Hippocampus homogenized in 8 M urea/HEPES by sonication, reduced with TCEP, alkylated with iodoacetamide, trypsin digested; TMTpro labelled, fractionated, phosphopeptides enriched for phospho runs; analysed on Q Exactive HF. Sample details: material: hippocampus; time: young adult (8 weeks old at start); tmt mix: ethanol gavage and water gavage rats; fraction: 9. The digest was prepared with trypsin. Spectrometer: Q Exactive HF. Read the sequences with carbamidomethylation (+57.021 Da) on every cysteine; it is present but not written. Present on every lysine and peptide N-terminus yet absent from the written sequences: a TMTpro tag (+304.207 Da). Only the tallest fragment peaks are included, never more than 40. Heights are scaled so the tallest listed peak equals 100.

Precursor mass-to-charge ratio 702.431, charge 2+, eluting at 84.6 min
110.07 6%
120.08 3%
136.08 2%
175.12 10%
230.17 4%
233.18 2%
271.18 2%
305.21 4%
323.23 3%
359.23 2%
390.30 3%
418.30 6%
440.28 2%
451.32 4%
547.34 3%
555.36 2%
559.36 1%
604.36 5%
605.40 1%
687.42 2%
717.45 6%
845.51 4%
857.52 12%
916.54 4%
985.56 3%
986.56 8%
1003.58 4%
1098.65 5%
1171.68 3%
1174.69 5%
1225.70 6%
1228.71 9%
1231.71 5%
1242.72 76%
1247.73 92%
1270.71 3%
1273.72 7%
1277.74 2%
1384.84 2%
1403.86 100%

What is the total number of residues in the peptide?
Residues: 10.

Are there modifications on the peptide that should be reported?
Modifications to report: none.

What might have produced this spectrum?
{"LEGIQASILR": "99%"}

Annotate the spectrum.
175.12  y1
559.36  y5
687.42  y6
857.52  y8
986.56  y9
418.30  b1
547.34  b2
604.36  b3
717.45  b4
845.51  b5
916.54  b6
1003.58  b7
271.18  y2-NH3
985.56  b7-H2O
1098.65  b8-H2O
390.30  a1
1403.86  precursor
305.21  tag ion